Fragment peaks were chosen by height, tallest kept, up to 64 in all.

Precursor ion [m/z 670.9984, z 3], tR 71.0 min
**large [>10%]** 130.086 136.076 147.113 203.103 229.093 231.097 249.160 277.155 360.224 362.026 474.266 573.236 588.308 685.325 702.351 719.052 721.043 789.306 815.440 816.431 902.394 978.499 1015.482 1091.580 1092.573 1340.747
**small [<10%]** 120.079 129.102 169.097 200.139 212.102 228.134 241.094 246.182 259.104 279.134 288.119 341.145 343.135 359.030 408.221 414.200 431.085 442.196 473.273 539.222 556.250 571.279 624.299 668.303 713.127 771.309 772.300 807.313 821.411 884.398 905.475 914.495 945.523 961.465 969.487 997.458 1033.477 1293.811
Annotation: 702.351 [y6+] | 136.076 [immonium Y] | 978.499 [y8+] | 815.440 [y7+] | 249.160 [internal-LY-CO] | 588.308 [y5+] | 203.103 [a2+] | 902.394 [b9-H2O+] | 685.325 [y6-NH3+] | 789.306 [b8-H2O+] | 231.097 [b2+] | 474.266 [y4+] | 1015.482 [b10-H2O+] | 147.113 [y1+] | 1091.580 [y9+] | 130.086 [y1-NH3+] | 573.236 [b6-H2O+] | 277.155 [internal-LY] | 229.093 [internal-NN] | 360.224 [y3+] | 228.134 [internal-LN] | 129.102 [y1-H2O+] | 246.182 [y2+] | 343.135 [internal-NNN] | 961.465 [y8-NH3+] | 571.279 [y5-NH3+] | 442.196 [b5-H2O+] | 807.313 [b8+] | 1033.477 [b10+] | 288.119 [b3+] | 200.139 [internal-LN-CO] | 408.221 [y7++]
Peptide candidates: {"TEGTAMESLLYLNNNNVK": "very strong, 99%"}
Modifications: none | Formula: C85H139N23O31S | Calculated monoisotopic mass: 2009.9728 Da | Share of listed intensity explained: 71% | Backbone bonds with an ion: 12 of 17 | Source protein: Merozoite surface protein P92 (PF92, Q8ID66) | Residues: 659-676 | Organism: Plasmodium falciparum | Neutral mass: 2009.973 Da

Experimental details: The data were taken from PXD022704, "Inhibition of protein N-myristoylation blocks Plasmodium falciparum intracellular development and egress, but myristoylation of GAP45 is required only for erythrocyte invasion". The sample derives from Plasmodium falciparum 3D7. Saponin-lysed parasites; YnMyr-labelled proteins clicked to AzTB biotin, neutravidin-enriched, reduced, alkylated, on-bead trypsin digested, StageTip desalted; nanoLC C18 50 cm, Q Exactive DDA HCD, label-free quantification. Sample conditions: strain: 3D7; material: schizont-stage parasites (saponin-lysed infected erythrocytes); treatment: vehicle (DMSO); time: 11 hours labelling, 34 to 45 hours post-invasion; medium: RPMI 1640 with Albumax II; extract: YnMyr-labelled proteins, neutravidin enriched. The proteins were cleaved with trypsin. Which instrument? Q Exactive.